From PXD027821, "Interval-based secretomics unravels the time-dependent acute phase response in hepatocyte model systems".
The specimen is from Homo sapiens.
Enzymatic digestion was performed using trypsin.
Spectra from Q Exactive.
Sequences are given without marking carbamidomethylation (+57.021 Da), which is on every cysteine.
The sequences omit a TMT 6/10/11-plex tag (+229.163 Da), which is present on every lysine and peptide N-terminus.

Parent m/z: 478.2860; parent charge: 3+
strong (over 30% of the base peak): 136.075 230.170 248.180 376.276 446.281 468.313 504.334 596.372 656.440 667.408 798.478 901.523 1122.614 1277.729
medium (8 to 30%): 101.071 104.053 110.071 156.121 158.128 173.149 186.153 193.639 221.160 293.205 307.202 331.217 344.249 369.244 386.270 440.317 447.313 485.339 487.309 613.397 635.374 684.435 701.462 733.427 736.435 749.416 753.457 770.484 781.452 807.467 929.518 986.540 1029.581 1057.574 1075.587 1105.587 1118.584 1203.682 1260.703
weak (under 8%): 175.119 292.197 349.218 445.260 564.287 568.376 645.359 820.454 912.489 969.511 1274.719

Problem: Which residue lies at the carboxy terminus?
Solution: It is lysine (K).

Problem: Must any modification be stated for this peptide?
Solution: No modifications to list.

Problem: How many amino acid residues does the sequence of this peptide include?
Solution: 9 amino acid residues.

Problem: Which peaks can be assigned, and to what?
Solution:
- y1, 376.276
- y2, 447.313
- y3, 504.334
- y4, 635.374
- y5, 749.416
- y6, 820.454
- b1, 386.270
- b1^2, 193.639
- b2, 485.339
- b3, 613.397
- b3^2, 307.202
- b4, 684.435
- b5, 798.478
- b6, 929.518
- b7, 986.540
- b8, 1057.574
- y3-17, 487.309
- b2-17, 468.313
- b3-17, 596.372
- b4-17, 667.408
- b5-17, 781.452
- b6-17, 912.489
- b7-17, 969.511
- a4, 656.440
- a5, 770.484
- a6, 901.523
- a8, 1029.581
- Q immonium, 101.071
- M immonium, 104.053
- whole tag, 230.170

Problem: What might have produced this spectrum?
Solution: RVQANMGAK
Probability correct: 0.99

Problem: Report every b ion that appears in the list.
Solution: b1, b2, b3, b4, b5, b6, b7 and b8.

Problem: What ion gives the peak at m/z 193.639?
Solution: Identity of m/z 193.639: b1^2 - the first residue (R), charge 2+.

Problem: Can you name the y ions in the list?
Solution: y1, y2, y3, y4, y5 and y6.